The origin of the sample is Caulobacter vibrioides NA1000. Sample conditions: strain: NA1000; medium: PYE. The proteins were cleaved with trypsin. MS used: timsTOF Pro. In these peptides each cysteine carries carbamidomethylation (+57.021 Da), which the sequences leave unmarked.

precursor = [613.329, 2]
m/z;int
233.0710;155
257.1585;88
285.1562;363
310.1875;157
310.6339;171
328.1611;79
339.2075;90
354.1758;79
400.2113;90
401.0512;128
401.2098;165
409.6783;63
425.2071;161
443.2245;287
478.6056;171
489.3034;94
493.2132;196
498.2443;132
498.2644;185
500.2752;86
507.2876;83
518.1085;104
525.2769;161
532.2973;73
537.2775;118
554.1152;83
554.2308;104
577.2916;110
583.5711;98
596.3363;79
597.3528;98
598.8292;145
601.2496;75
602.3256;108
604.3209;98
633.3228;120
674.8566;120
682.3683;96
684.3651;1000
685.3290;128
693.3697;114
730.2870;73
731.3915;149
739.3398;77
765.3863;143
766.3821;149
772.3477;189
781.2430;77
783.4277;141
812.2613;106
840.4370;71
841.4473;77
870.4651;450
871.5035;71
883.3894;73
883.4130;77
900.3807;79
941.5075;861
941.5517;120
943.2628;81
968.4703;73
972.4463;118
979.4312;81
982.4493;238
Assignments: [(401.2098, "y3"), (498.2644, "y4"), (684.3651, "y6"), (783.4277, "y7"), (870.4651, "y8"), (941.5075, "y9"), (285.1562, "b3"), (443.2245, "b5"), (425.2071, "b5-H2O"), (525.2769, "b6-NH3"), (257.1585, "a3"), (604.3209, "precursor-H2O^2+")]
Best hit: NAVASVSVPEPR [near certain]
PTMs: none
Molecular formula: C52H88N16O18
Intensity explained: 41%
Bonds covered: 6 of 11
Species: Caulobacter vibrioides
Residues the ladder does not order: N1-V3, S7-V8, E10-R12